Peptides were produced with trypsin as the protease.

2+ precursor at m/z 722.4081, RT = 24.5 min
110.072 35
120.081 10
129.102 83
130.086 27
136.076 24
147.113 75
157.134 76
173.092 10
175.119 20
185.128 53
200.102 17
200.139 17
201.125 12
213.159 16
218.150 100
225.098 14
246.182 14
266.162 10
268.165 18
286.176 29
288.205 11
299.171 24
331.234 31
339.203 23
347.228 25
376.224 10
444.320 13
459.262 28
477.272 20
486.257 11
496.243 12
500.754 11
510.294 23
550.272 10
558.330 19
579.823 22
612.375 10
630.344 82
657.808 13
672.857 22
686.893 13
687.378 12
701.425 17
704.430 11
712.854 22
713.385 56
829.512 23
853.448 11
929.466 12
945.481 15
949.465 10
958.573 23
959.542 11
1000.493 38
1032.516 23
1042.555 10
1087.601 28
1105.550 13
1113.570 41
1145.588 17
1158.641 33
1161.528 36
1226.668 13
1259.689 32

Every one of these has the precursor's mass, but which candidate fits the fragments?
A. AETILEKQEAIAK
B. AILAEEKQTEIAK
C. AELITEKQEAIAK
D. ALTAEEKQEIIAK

Option D. Matched b and y ion counts: 7 for A, 9 for B, 7 for C and 20 for D.

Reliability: 99%
Fragment matches: 129.102 y(1)-H2O; 130.086 y(1)-NH3; 147.113 y(1); 157.134 a(2); 173.092 internal TA; 185.128 b(2); 200.139 y(2)-H2O; 201.125 y(2)-NH3; 218.150 y(2); 268.165 b(3)-H2O; 286.176 b(3); 331.234 y(3); 339.203 b(4)-H2O; 444.320 y(4); 486.257 b(5); 500.754 b(9)^2; 579.823 y(10)^2; 630.344 y(11)^2; 686.893 y(12)^2; 701.425 y(6); 829.512 y(7); 853.448 b(8)-H2O; 958.573 y(8); 1000.493 b(9); 1087.601 y(9); 1113.570 b(10); 1158.641 y(10); 1226.668 b(11); 1259.689 y(11)